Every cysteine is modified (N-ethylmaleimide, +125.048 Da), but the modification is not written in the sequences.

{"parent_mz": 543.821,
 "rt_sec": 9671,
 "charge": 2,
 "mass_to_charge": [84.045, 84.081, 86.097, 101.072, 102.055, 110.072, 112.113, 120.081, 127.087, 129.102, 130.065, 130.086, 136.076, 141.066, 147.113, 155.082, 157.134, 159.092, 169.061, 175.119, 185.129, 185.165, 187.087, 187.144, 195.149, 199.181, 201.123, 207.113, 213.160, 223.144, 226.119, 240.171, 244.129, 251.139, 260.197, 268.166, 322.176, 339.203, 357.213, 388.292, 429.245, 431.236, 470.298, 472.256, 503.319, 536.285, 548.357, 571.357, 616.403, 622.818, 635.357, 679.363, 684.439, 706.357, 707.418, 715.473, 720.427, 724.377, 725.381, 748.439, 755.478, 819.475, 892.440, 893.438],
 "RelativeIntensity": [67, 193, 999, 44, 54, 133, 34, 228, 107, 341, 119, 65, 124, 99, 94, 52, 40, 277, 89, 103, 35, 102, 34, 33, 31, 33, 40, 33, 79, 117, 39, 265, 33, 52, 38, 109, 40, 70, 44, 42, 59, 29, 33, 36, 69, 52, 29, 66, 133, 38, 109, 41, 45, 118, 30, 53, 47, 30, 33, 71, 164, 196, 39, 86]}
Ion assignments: 175.119 (y1); 536.285 (y4); 635.357 (y5); 748.439 (y6); 819.475 (y7); 155.082 (b1); 268.166 (b2); 339.203 (b3); 571.357 (y5-CH4SO); 684.439 (y6-CH4SO); 755.478 (y7-CH4SO); 251.139 (b2-NH3); 322.176 (b3-NH3); 127.087 (a1); 240.171 (a2); 84.045 (Imm-Q-NH3); 86.097 (Imm-L/I); 101.072 (Imm-Q)
Candidates, best first:
1) [+26.0157]-QIAIVM[+15.9949]LTR, fairly confident
Share of listed intensity explained: 43%; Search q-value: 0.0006; Protein's organism: Drosophila melanogaster; Measured neutral mass: 1085.627 Da; Order not fixed by the main ion series: M6-T8

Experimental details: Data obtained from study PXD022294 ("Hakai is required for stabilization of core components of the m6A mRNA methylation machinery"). Derived from Drosophila melanogaster. The sample: strain: S2R+; material: cells; genotype: control knockdown (lacZ dsRNA). Protease used: trypsin. Recorded with HCD fragmentation (instrument: Q Exactive Plus).